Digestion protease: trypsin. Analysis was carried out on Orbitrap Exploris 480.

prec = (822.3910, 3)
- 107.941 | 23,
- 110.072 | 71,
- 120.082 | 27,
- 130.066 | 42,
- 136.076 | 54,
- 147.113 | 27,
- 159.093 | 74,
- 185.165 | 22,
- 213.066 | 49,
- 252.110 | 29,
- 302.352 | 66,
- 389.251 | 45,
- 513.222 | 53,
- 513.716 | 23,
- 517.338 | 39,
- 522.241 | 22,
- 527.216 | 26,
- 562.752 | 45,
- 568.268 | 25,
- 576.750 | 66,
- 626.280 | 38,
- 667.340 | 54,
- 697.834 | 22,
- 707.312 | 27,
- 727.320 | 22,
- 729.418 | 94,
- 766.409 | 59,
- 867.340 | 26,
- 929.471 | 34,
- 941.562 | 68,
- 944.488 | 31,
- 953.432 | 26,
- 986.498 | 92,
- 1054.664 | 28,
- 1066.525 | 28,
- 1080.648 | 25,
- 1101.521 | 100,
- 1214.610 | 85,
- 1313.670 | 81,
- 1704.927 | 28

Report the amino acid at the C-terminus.
R = arginine.

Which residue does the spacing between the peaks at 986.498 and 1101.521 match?
The peaks are 115.023 apart, matching asparagine (N) with deamidation with residue mass 115.027.

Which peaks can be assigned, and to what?
* 389.251 = y3 +LTR
* 667.340 = y5 +YD
* 766.409 = y6 +V
* 929.471 = y7 +Y
* 986.498 = y8 +G
* 1101.521 = y9 +N[+0.9840]
* 1214.610 = y10 +I
* 1313.670 = y11 +V
* 252.110 = b2 +HN
* 707.312 = b6
* 867.340 = b7 +C[+57.0215]
* 527.216 = b8++ +W
* 576.750 = b9++ +V
* 626.280 = b10++ +V
* 110.072 = H immonium
* 136.076 = Y immonium
* 159.093 = W immonium

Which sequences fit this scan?
HNKPDDC[+57.0215]WVVIN[+0.9840]GYVYDLTR
Estimated confidence: high

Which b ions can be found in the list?
b2, b6, b7, b8, b9 and b10.

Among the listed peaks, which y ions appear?
y3, y5, y6, y7, y8, y9, y10 and y11.

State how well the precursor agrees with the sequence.
Computed m/z 822.3900, giving +1.2 ppm error.

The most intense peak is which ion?
For m/z 1101.521, the assignment is y9: the last 9 residues (NGYVYDLTR), charge 1+.